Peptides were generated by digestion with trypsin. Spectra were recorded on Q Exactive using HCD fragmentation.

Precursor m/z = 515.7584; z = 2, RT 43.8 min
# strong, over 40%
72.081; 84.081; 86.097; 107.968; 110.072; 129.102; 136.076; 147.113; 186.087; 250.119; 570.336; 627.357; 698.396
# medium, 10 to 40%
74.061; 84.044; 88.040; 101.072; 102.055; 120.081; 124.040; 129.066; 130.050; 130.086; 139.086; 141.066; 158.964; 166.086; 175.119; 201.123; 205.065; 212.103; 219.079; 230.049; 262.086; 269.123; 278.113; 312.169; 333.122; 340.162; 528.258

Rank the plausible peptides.
GAGM[Oxidation]AGPGGLAR, 99%

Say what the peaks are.
175.119 is y1, 570.336 is y6, 627.357 is y7, 698.396 is y8, 129.066 is b2, 186.087 is b3, 333.122 is b4, 269.123 is b4-CH4SO, 340.162 is b5-CH4SO, 101.072 is a2, 212.103 is internal-GPG, 86.097 is imm(L/I)

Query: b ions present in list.
b2, b3 and b4.

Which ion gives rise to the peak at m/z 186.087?
The annotation at m/z 186.087 is b3, which stands for the first 3 residues (GAG), charge 1+.

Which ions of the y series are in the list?
y1, y6, y7 and y8.